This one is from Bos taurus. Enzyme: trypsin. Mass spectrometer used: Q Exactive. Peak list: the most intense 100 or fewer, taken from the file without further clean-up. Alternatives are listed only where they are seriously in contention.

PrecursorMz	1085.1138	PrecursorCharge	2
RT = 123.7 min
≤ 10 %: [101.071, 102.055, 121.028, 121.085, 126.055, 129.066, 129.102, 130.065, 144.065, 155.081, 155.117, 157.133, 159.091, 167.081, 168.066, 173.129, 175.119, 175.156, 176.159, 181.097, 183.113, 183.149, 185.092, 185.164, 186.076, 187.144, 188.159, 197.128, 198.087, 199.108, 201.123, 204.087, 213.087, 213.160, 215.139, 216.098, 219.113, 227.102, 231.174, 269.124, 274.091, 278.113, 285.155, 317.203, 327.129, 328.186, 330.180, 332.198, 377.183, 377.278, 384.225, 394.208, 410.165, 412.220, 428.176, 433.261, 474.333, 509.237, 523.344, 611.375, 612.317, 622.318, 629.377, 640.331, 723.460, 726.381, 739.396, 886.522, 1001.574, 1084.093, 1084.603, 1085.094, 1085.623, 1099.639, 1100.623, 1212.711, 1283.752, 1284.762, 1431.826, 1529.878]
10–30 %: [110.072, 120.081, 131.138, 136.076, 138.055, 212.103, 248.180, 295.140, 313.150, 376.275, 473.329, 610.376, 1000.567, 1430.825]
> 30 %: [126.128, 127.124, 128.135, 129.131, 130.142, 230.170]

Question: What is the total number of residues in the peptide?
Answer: Its length is 17 residues.

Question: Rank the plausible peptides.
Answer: VLDPNTVFALVNYISFK(tmt)
Assignment confidence: confident, 99%

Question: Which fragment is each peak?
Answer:
  129.13 reporter
  230.17 tag ion
  126.13 reporter
  130.14 reporter
  127.12 reporter
  128.14 reporter
  131.14 reporter
  376.28 y1
  610.38 y3
  120.08 F immonium
  295.14 int. PNT-H2O
  136.08 Y immonium
  313.15 int. PNT
  1000.57 y6
  1430.83 y10
  1099.64 y7
  723.46 y4
  523.34 y2
  1283.75 y9
  1431.83 y10+i
  886.52 y5
  1212.71 y8
  412.22 int. PNTV
  185.16 a2
  231.17 tag ion+i
  1001.57 y6+i
  1284.76 y9+i
  428.18 int. DPNT
  377.28 y1+i
  213.16 b2
  611.38 y3+i
  640.33 b6
  739.40 b7
  622.32 b6-H2O
  328.19 b3
  377.18 int. VNY
  327.13 int. DPN
  332.20 int. FAL
  121.09 F immonium+i

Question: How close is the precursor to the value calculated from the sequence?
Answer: Taking 1085.1115 as the calculated m/z, the error equals +2.1 ppm.

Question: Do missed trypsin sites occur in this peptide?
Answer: None present.